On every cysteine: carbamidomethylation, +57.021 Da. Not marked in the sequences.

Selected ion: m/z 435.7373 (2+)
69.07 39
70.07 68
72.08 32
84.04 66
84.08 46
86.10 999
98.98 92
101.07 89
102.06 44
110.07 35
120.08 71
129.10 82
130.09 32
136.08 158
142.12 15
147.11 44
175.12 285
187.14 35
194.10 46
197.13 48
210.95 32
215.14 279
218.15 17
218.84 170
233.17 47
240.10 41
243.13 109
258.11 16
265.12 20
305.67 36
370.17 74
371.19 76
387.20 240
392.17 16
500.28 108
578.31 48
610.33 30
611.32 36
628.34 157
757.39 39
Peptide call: IEQLPDR
Match confidence: 0.99
PTMs: none | Elemental formula: C37H63N11O13 | Error: -0.7 ppm | Share of listed intensity explained: 71% | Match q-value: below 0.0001
Matched peaks: 175.12 [y1], 387.20 [y3], 500.28 [y4], 628.34 [y5], 757.39 [y6], 243.13 [b2], 371.19 [b3], 370.17 [y3-17], 610.33 [y5-18], 611.32 [y5-17], 305.67 [y5-18^2], 215.14 [a2], 240.10 [int. EQ-18], 258.11 [int. EQ], 70.07 [Imm-P], 84.04 [Imm-E-18], 86.10 [Imm-L/I], 101.07 [Imm-Q], 102.06 [Imm-E]

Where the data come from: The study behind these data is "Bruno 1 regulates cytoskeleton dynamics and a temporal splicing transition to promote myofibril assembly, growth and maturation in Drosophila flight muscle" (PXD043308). Taxonomy: Drosophila melanogaster. Dissected flight muscle (30 flies per sample) processed with iST kit (trypsin); peptides separated on 25 cm C18 nanoLC column, 100 min gradient; Q Exactive HF, data-dependent top-10 acquisition, label-free. Experimental condition: material: flight muscle. Cleaved with trypsin. Instrument: Q Exactive HF; fragmentation: HCD.